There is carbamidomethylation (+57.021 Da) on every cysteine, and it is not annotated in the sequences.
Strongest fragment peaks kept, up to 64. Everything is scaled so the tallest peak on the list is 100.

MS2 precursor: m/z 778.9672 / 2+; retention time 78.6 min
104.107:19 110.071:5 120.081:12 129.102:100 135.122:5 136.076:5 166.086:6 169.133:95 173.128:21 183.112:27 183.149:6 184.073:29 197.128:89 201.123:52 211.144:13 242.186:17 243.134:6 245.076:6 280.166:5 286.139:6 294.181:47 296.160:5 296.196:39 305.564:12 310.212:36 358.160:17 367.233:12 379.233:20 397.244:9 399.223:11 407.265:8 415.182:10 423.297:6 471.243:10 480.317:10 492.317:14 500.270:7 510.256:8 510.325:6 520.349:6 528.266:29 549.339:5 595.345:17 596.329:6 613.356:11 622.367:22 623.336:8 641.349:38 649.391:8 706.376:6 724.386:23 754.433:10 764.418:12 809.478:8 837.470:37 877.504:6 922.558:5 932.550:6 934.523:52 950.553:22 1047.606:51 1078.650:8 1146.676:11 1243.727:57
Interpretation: ISLPVIGLDELLKF (confident)
Formula: C75H125N15O20
Mass error: -1.7 ppm
Intensity explained: 48%
Backbone bonds with an ion: 12 of 13
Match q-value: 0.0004
Observed mass: 1555.920 Da
Order not shown by the fragments: I1-S2
Ion assignments: y11 = 1243.727, y8 = 934.523, b2 = 201.123, y9 = 1047.606, y2 = 294.181, b3-H2O = 296.196, int(LPV) = 310.212, b2-H2O = 183.112, y11 2+ = 622.367, a2 = 173.128, int(LDE) = 358.160, int(PVIGLD) = 595.345, b5-H2O = 492.317, int(PVIG) = 367.233, imm(F) = 120.081, y6 = 764.418, y11-H2O 2+ = 613.356, int(IGLD) = 399.223, y10 = 1146.676, int(LDEL) = 471.243, int(GLDE) = 415.182, int(PVIGL) = 480.317, int(SLPV) = 397.244, y3 = 407.265, y5 = 649.391, int(GLD) = 286.139, y1 = 166.086, int(LPVI) = 423.297, y4 = 520.349, y7 = 877.504, b5 = 510.325

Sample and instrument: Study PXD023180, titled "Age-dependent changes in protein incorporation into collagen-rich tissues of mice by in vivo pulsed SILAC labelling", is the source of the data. Species of origin: Mus musculus. Sample details: treatment: pulsed SILAC heavy lysine diet. Cleavage enzyme: trypsin. Which fragmentation method? HCD.